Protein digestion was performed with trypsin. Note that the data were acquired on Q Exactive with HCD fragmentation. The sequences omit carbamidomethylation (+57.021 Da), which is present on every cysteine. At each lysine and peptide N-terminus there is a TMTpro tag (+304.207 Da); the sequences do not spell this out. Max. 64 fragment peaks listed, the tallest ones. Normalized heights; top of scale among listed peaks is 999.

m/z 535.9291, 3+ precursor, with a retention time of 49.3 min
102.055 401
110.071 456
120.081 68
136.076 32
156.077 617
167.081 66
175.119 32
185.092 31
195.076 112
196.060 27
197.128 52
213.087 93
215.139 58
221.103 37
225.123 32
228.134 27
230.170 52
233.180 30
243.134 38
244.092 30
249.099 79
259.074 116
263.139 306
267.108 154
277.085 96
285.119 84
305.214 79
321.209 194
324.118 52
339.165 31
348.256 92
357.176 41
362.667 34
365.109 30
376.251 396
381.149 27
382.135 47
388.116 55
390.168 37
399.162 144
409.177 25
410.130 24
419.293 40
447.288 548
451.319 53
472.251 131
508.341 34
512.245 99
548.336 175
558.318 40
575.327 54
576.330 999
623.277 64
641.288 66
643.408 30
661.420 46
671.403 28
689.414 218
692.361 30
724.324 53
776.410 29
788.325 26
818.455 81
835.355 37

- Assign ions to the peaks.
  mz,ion
156.08,y1
285.12,y2
399.16,y3
512.25,y4
641.29,y5
788.33,y6
376.25,b1
447.29,b2
576.33,b3
689.41,b4
818.46,b5
267.11,y2-H2O
381.15,y3-H2O
382.14,y3-NH3
623.28,y5-H2O
724.32,y6-CH4SO
558.32,b3-H2O
671.40,b4-H2O
348.26,a1
419.29,a2
548.34,a3
661.42,a4
215.14,internal EL-CO
225.12,internal EL-H2O
228.13,internal LN
243.13,internal EL
244.09,internal NE
259.07,internal EM[Oxidation]-H2O
277.09,internal EM[Oxidation]
339.17,internal ELN-H2O
357.18,internal ELN
390.17,internal LEM[Oxidation]
102.06,immonium E
110.07,immonium H
305.21,cleaved tag

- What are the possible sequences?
  AAELEM[Oxidation]ELNEH, secure